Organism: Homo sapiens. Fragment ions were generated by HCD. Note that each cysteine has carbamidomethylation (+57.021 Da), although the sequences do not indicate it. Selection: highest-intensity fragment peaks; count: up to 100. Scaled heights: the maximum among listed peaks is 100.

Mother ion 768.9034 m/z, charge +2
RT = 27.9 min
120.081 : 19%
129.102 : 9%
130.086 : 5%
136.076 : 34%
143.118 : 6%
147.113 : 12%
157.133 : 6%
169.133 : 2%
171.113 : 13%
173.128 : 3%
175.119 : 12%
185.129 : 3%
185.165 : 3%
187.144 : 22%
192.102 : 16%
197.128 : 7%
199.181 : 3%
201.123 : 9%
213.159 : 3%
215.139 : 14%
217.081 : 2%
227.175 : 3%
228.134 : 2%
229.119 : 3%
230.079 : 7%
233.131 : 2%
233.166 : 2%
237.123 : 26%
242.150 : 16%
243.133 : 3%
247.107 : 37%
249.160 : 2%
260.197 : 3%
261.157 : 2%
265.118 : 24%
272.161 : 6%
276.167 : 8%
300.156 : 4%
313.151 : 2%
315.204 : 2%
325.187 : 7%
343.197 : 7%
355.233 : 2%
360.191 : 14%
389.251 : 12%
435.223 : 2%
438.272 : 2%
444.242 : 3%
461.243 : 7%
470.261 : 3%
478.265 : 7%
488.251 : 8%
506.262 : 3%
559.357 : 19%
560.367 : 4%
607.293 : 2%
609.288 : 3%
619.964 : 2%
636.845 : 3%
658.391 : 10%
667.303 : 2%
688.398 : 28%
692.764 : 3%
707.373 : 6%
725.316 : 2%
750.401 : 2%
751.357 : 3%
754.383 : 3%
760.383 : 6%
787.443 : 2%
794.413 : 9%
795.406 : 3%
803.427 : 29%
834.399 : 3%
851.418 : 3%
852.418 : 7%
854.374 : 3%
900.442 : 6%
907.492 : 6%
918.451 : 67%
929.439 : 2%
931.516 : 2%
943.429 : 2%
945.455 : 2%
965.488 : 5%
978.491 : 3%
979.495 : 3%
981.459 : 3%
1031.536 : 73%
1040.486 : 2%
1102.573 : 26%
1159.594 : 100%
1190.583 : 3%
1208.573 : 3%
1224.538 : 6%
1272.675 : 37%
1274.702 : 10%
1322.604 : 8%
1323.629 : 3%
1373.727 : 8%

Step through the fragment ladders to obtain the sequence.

The precursor, m/z 768.9034 with charge state 2+, has neutral mass 1535.792 Da.

y ions: C-terminus first, starting mass water plus a proton (19.018):
y1 175.119: +156.101 = R
y2 276.167: +101.048 = T
y3 389.251: +113.084 = L/I
y5 559.357: +170.106 = maybe A + V, or G + L/I; order not shown
y6 688.398: +129.041 = E
y7 803.427: +115.029 = D
y8 918.451: +115.024 = D
y9 1031.536: +113.085 = L/I
y10 1102.573: +71.037 = A
y11 1159.594: +57.021 = G
y12 1272.675: +113.081 = L/I
y13 1373.727: +101.052 = T
From the last y ion up to MH+: 163.07 = Y

In the b series, reading runs from the N-terminus and begins at a proton (1.007):
b2 265.118: +264.111 = maybe T + Y; order not shown
b4 435.223: +170.105 = maybe A + V, or G + L/I; order not shown
b5 506.262: +71.039 = A

Partial sequence: YTLGALDDE{170.106}LTR. Leu and Ile weigh the same, so both are written L.

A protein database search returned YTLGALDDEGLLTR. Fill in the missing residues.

- GL: calculated 170.106, observed 170.106
Its calculated mass is 1535.783 Da, and the precursor gives 1535.792.

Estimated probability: 99%
Annotated peaks: 1159.594: y_11, 1031.536: y_9, 918.451: y_8, 1272.675: y_12, 247.107: b_2-H2O, 136.076: imm Y, 803.427: y_7, 688.398: y_6, 1102.573: y_10, 237.123: a_2, 265.118: b_2, 187.144: int TL-CO, 559.357: y_5, 242.150: int LGA, 360.191: b_3-H2O, 215.139: int TL, 171.113: int LG, 175.119: y_1, 389.251: y_3, 201.123: int LD-CO, 276.167: y_2, 488.251: b_5-H2O, 1373.727: y_13, 197.128: int TL-H2O, 478.265: a_5, 343.197: int TLGA, 272.161: int TLG, 900.442: y_8-H2O, 157.133: int AL-CO, 760.383: precursor-NH3++, 143.118: int LG-CO, 300.156: int ALD, 229.119: int LD, 506.262: b_5, 636.845: y_12++, 185.129: int AL, 227.175: int LL, 199.181: int LL-CO, 435.223: b_4, 355.233: int LGAL